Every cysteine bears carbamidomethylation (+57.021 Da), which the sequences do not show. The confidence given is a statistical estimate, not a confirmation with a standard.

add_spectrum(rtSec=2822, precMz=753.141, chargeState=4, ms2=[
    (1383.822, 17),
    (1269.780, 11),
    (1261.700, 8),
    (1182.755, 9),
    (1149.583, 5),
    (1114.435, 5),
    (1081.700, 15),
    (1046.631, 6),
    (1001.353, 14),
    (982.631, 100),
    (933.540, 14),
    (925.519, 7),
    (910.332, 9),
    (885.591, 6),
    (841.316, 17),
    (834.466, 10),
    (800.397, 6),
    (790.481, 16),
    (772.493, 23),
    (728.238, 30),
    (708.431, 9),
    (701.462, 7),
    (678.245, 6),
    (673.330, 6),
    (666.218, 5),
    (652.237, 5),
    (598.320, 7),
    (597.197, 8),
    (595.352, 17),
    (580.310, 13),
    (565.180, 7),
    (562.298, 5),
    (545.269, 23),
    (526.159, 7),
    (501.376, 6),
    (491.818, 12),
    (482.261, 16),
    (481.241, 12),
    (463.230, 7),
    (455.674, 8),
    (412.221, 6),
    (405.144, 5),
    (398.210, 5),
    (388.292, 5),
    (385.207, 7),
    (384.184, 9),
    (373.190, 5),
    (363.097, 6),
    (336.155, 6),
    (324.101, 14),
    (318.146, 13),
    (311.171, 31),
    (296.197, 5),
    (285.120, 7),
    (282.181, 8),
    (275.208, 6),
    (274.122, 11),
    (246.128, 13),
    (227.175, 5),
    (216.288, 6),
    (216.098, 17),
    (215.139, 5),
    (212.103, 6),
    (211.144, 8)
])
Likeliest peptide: YCSDAMICIVTNPVNSTVPIAAEILKK picked at isotope +2, probability 98%
Formula: C131H219N33O41S3 | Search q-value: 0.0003
Ion assignments: 275.208 -> y2, 388.292 -> y3, 501.376 -> y4, 701.462 -> y6, 772.493 -> y7, 982.631 -> y9, 491.818 -> y9^2, 1081.700 -> y10, 1182.755 -> y11, 1269.780 -> y12, 1383.822 -> y13, 790.481 -> y15^2, 324.101 -> b2, 526.159 -> b4, 597.197 -> b5, 728.238 -> b6, 841.316 -> b7, 1001.353 -> b8, 1114.435 -> b9, 211.144 -> int(PI), 212.103 -> int(NP), 216.098 -> int(TN), 227.175 -> int(IL), 246.128 -> int(IC-CO), 274.122 -> int(IC), 282.181 -> int(PIA), 311.171 -> int(NPV), 363.097 -> int(CSD), 373.190 -> int(CIV), 385.207 -> int(STVP), 405.144 -> int(SDAM), 412.221 -> int(VTNP), 482.261 -> int(PIAAE), 598.320 -> int(PVNSTV)

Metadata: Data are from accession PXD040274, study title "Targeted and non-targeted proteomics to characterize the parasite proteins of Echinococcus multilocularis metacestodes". Biological source: Echinococcus multilocularis. The digest was prepared with trypsin. For these spectra the fragmentation method was HCD.